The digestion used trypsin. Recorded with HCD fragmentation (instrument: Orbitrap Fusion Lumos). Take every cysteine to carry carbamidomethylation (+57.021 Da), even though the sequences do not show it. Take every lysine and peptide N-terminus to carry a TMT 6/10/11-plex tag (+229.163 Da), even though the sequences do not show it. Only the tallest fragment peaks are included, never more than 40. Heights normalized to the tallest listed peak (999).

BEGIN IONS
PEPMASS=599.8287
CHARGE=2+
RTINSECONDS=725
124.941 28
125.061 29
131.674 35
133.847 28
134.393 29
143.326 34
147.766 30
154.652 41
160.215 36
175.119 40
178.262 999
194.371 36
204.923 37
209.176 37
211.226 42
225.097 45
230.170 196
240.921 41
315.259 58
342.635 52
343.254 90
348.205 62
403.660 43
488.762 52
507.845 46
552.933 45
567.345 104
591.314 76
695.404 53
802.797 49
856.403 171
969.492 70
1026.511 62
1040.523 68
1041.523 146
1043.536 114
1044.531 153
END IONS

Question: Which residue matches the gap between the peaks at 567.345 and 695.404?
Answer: Observed 128.059, residue mass 128.059, matched to glutamine (Q).

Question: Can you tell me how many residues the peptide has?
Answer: A total of 8 residues.

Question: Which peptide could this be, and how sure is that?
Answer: ISHQSQNR
Posterior probability: 0.85

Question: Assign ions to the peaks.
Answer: 175.119 (y1 +R), 856.403 (y7), 343.254 (b1 +I), 567.345 (b3 +SH), 695.404 (b4 +Q), 348.205 (b4^2), 315.259 (a1), 591.314 (precursor-17^2), 230.170 (intact tag)

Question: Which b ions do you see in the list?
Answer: b1, b3 and b4.

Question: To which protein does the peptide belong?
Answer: 14 kDa phosphohistidine phosphatase (Phpt1, G3IHB0), residues 78 to 85.

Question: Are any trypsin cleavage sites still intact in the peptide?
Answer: No site was missed.

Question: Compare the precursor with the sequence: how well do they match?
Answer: By calculation the m/z is 599.8281, which means an error of +0.9 ppm.